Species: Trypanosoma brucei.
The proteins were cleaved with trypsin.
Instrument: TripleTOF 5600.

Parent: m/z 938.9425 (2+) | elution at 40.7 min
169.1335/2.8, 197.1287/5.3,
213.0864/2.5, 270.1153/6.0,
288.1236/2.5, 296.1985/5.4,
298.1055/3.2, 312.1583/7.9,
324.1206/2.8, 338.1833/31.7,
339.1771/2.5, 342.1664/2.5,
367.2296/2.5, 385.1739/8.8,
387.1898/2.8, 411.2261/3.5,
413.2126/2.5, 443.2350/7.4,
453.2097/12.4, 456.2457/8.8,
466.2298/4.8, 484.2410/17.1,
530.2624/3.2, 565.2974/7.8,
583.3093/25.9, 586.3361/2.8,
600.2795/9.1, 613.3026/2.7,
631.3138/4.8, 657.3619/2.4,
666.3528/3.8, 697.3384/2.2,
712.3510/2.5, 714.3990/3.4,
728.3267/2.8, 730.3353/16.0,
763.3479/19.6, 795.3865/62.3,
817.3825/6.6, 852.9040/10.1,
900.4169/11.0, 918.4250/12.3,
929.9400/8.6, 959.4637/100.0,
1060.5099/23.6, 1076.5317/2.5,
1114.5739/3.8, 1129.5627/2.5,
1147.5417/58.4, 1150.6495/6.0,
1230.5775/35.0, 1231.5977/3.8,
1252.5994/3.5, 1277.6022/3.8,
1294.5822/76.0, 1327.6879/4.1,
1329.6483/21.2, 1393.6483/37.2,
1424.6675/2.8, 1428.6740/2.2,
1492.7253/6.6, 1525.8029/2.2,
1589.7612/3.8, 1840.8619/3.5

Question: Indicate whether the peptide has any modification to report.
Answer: Yep: oxidation on M7.

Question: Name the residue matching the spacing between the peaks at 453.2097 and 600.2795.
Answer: gap=147.0698; residue=phenylalanine (F); residue mass=147.0684

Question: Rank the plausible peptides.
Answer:
1) ATDPVVM[Oxidation]STPVYFDYR 99%

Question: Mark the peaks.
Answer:
mz,ion
959.4637,y7
1294.5822,y10
795.3865,y13^2+
1147.5417,y9
1393.6483,y11
1230.5775,y10-CH4SO
338.1833,y2
583.3093,b6
1060.5099,y8
1329.6483,y11-CH4SO
763.3479,y5
484.2410,b5
730.3353,b7
453.2097,y3
918.4250,b9
900.4169,b9-H2O
852.9040,y14^2+
600.2795,y4
456.2457,a5
385.1739,b4
929.9400,prec-H2O^2+
312.1583,int(DPV)
565.2974,b6-H2O
443.2350,int(PVVM[Oxidation])
817.3825,b8
1492.7253,y12
296.1985,int(PVV)
197.1287,int(PV)
631.3138,int(PVVM[Oxidation]ST)
466.2298,b5-H2O
666.3528,b7-CH4SO
1277.6022,b12
1231.5977,y10-CH4SO 13C
1589.7612,y13
411.2261,int(DPVV)
530.2624,int(PVVM[Oxidation]S)
169.1335,int(PV-CO)
1424.6675,b13
213.0864,int(DP)
288.1236,b3
697.3384,y11^2+